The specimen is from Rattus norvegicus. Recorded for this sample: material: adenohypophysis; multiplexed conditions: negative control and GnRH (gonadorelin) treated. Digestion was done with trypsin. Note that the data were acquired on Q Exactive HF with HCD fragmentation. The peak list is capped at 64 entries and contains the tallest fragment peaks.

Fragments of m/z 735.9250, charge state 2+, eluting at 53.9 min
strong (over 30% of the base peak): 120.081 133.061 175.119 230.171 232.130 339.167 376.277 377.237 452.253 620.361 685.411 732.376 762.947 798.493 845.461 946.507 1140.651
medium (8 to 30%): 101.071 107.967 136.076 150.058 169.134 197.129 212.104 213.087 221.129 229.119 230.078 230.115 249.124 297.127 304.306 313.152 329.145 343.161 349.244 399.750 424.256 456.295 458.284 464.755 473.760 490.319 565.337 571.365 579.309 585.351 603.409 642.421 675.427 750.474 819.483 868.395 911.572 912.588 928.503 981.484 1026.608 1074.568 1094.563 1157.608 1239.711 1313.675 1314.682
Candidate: [+229.1629]-LDINLLDNVVN
Conf.: 0.99
Other candidates: -
Modifications: a TMT 6/10/11-plex tag on the N-terminus | Monoisotopic mass: 1469.8292 Da | Intensity explained: 29% | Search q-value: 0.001 | Source protein: Exportin-1 (Xpo1, Q80U96) | Precursor neutral mass: 1469.835 Da | Termini: one end was not made by the enzyme | Stretches of unproven order: L1-D2
Annotation: 133.061: y1+ | 232.130: y2+ | 458.284: b2+ | 571.365: b3+ | 685.411: b4+ | 798.493: b5+ | 911.572: b6+ | 1026.608: b7+ | 1140.651: b8+ | 1239.711: b9+ | 329.145: internal DNV | 343.161: internal DIN | 230.171: tag ion